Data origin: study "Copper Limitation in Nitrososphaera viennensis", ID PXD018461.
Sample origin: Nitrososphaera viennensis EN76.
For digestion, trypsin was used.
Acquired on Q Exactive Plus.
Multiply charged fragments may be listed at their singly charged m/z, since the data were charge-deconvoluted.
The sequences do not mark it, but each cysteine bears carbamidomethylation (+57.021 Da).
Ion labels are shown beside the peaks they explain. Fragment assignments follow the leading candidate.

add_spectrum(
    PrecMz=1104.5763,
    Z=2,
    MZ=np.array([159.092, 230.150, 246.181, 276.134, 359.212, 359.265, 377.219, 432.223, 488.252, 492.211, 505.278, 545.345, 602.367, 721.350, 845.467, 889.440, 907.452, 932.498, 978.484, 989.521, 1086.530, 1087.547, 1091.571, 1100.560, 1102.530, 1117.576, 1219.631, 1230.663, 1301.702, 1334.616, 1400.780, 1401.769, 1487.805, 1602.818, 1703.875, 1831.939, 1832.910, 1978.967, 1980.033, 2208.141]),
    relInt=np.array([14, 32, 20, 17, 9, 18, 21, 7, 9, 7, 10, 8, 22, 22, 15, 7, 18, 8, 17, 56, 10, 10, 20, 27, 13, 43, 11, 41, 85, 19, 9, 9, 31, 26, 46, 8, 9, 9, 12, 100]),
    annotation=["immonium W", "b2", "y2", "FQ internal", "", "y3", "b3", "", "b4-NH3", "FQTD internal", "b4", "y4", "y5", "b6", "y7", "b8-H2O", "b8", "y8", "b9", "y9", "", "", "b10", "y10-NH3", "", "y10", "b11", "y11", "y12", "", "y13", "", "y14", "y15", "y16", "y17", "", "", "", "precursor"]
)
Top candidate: TKFQTDSVAIQGSGWGWLVK (prob. 0.99)
Chemical formula: C102H154N26O29
Precursor error: +0.2 ppm
Bond coverage: 16 of 19
Protein: Superoxide dismutase (sodA, A0A060HP82)
Protein's organism: Nitrososphaera viennensis
Measured neutral mass: 2207.138 Da
Order not shown by the fragments: T1-K2, G14-W15, V19-K20